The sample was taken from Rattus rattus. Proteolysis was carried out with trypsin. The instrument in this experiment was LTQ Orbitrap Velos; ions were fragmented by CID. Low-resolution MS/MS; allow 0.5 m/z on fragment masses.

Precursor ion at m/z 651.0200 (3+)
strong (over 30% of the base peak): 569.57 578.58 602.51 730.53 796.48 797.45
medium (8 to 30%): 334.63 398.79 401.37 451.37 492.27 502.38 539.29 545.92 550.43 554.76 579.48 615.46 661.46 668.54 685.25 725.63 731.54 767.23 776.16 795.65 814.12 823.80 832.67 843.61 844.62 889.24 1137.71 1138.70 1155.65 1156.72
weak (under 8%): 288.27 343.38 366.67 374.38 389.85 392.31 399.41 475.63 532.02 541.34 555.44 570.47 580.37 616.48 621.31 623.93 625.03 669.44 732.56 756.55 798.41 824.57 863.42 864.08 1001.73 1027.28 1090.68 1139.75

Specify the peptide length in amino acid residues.
Peptide length = 15 residues.

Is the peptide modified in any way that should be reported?
Yes, the peptide bears an iTRAQ 8-plex tag on the N-terminus and oxidation on M2.

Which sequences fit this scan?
{"(itraq8)-SM(ox)EQPGGTLDLTLIR": "99%"}

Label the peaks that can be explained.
{"288.27": "y2", "401.37": "y3", "502.38": "y4", "615.46": "y5", "730.53": "y6", "843.61": "y7", "1001.73": "y9", "1155.65": "y11", "578.58": "y11++", "392.31": "b1", "539.29": "b2", "796.48": "b4", "398.79": "b4++", "554.76": "b8++", "725.63": "b11++", "776.16": "b12++", "832.67": "b13++", "889.24": "b14++", "1137.71": "y11-H2O", "569.57": "y11-H2O++", "545.92": "b8-H2O++", "602.51": "b9-H2O++", "616.48": "y5 isotope", "731.54": "y6 isotope", "797.45": "b4 isotope", "844.62": "y7 isotope", "1138.70": "y11-H2O isotope", "1156.72": "y11 isotope"}

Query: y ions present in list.
y2, y3, y4, y5, y6, y7, y9 and y11.

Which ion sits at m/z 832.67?
What appears at m/z 832.67 is b13++, namely the first 13 residues (SMEQPGGTLDLTL), charge 2+.

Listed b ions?
b1, b2, b4, b8, b11, b12, b13 and b14.